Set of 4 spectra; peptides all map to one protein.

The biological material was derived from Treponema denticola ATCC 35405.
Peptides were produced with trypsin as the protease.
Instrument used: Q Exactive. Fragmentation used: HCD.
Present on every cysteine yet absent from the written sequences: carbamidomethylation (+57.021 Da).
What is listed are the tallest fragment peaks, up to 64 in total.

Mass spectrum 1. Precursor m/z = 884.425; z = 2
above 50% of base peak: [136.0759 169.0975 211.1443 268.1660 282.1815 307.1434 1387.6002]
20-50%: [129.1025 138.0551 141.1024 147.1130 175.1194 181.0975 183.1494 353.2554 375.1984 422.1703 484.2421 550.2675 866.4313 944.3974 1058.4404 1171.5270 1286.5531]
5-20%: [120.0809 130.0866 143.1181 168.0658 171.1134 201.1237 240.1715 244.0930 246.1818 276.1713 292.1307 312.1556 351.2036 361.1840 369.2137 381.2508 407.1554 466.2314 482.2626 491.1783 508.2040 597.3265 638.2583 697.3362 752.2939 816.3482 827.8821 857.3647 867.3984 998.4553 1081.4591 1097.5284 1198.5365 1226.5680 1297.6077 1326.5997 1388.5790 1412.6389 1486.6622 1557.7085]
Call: LPAVTDINSCFKDCK (confidence 0.99)
Annotation:
  147.1130 y1+ +K
  307.1434 y2+ +C
  422.1703 y3+ +D
  550.2675 y4+ +K
  697.3362 y5+ +F
  857.3647 y6+ +C
  944.3974 y7+ +S
  1058.4404 y8+ +N
  1171.5270 y9+ +I
  1286.5531 y10+ +D
  1387.6002 y11+ +T
  1486.6622 y12+ +V
  1557.7085 y13+ +A
  827.8821 y14++ +P
  211.1443 b2+ +LP
  282.1815 b3+ +A
  381.2508 b4+ +V
  597.3265 b6+ +TD
  129.1025 y1-H2O+
  130.0866 y1-NH3+
  183.1494 a2+
  353.2554 a4+
  141.1024 int PA-CO
  143.1181 int AV-CO
  169.0975 int PA
  171.1134 int AV
  201.1237 int VT
  268.1660 int PAV
  276.1713 int FK
  369.2137 int PAVT
  484.2421 int PAVTD
  120.0809 F immonium

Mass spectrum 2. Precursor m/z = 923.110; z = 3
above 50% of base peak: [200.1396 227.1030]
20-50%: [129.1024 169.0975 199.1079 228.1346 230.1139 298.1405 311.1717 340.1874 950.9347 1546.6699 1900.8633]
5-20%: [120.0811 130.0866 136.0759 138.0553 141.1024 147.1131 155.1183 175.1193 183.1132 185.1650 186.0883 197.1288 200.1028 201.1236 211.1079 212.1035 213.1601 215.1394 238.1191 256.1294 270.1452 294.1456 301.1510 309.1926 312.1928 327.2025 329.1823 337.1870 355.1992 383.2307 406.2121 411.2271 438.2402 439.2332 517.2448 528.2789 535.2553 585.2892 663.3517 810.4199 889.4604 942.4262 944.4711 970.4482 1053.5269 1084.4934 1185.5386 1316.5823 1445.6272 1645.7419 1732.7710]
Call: NLTQAPEIPASVTEMTNCFKECVK (confidence 0.99)
Annotation:
  147.1131 y1+ +K
  406.2121 y3+ +CV
  535.2553 y4+ +E
  663.3517 y5+ +K
  810.4199 y6+ +F
  970.4482 y7+ +C
  1084.4934 y8+ +N
  1185.5386 y9+ +T
  1316.5823 y10+ +M
  1445.6272 y11+ +E
  1546.6699 y12+ +T
  1645.7419 y13+ +V
  1732.7710 y14+ +S
  1900.8633 y16+ +PA
  950.9347 y16++
  228.1346 b2+ +NL
  329.1823 b3+ +T
  528.2789 b5+ +QA
  129.1024 y1-H2O+
  130.0866 y1-NH3+
  517.2448 y4-H2O+
  942.4262 y16-NH3++
  211.1079 b2-NH3+
  311.1717 b3-H2O+
  439.2332 b4-H2O+
  200.1396 a2+
  141.1024 int AP-CO
  169.0975 int AP
  183.1132 int VT-H2O
  197.1288 int LT-H2O
  199.1079 int PE-CO
  200.1028 int QA
  201.1236 int VT
  212.1035 int TQ-H2O
  215.1394 int LT
  227.1030 int PE
  230.1139 int TQ
  238.1191 int PAS-H2O
  256.1294 int PAS
  298.1405 int APE
  301.1510 int TQA
  340.1874 int PEI
  355.1992 int PASV
  411.2271 int APEI
  585.2892 int PASVTE
  120.0811 F immonium

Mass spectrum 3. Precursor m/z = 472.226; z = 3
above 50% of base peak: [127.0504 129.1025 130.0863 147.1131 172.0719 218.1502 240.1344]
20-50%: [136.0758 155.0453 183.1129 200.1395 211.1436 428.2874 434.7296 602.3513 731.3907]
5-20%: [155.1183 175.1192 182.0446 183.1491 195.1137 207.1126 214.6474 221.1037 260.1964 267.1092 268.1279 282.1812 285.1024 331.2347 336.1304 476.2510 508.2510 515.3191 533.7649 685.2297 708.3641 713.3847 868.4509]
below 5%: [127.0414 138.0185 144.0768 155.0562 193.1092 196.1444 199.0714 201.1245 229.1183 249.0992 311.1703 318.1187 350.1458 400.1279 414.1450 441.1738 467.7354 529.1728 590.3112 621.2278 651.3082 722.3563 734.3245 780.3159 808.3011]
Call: GNLDM[+15.9949]HESSPLAK (confidence 0.99)
Annotation:
  147.1131 y1+ +K
  218.1502 y2+ +A
  331.2347 y3+ +L
  428.2874 y4+ +P
  214.6474 y4++
  515.3191 y5+ +S
  602.3513 y6+ +S
  731.3907 y7+ +E
  868.4509 y8+ +H
  434.7296 y8++
  508.2510 y9++ +M[+15.9949]
  172.0719 b2+ +GN
  129.1025 y1-H2O+
  130.0863 y1-NH3+
  200.1395 y2-H2O+
  201.1245 y2-NH3+
  713.3847 y7-H2O+
  476.2510 y9-CH4SO++
  155.0453 b2-NH3+
  268.1279 b3-NH3+
  144.0768 a2+
  183.1491 int PL-CO
  211.1436 int PL
  229.1183 int LD
  249.0992 int HE-H2O
  267.1092 int HE
  282.1812 int PLA
  285.1024 int M[+15.9949]H
  400.1279 int DM[+15.9949]H
  414.1450 int M[+15.9949]HE
  441.1738 int HESS
  529.1728 int DM[+15.9949]HE

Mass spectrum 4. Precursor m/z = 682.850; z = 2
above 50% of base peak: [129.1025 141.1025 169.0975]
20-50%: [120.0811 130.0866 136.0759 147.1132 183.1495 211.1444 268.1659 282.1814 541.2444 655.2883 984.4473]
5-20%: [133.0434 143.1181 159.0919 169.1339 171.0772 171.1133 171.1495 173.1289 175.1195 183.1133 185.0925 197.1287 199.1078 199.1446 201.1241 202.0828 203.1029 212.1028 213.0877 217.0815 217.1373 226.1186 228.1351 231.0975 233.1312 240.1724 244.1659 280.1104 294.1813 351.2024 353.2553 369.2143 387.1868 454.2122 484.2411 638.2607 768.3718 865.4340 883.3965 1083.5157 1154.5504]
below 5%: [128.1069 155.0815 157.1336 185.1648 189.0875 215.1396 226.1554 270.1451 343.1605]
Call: LPAVTDINSCFK (confidence 0.99)
Annotation:
  147.1132 y1+ +K
  294.1813 y2+ +F
  454.2122 y3+ +C
  541.2444 y4+ +S
  655.2883 y5+ +N
  768.3718 y6+ +I
  883.3965 y7+ +D
  984.4473 y8+ +T
  1083.5157 y9+ +V
  1154.5504 y10+ +A
  211.1444 b2+ +LP
  282.1814 b3+ +A
  129.1025 y1-H2O+
  130.0866 y1-NH3+
  638.2607 y5-NH3+
  183.1495 a2+
  141.1025 int PA-CO
  143.1181 int AV-CO
  169.0975 int PA
  171.1133 int AV
  173.1289 int VT-CO
  183.1133 int VT-H2O
  189.0875 int TD-CO
  201.1241 int VT
  202.0828 int NS
  217.0815 int TD
  228.1351 int IN
  268.1659 int PAV
  343.1605 int DIN
  369.2143 int PAVT
  387.1868 int AVTD
  484.2411 int PAVTD
  120.0811 F immonium
  133.0434 C(cam) immonium

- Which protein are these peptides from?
  Surface antigen, putative (TDE_2735, Q73J41).

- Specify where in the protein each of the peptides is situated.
  GNLDMHESSPLAK (170-182), LPAVTDINSCFK (199-210), LPAVTDINSCFKDCK (199-213), NLTQAPEIPASVTEMTNCFKECVK (331-354).

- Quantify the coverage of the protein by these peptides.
  Residue count: 52 covered of 460 total (11%).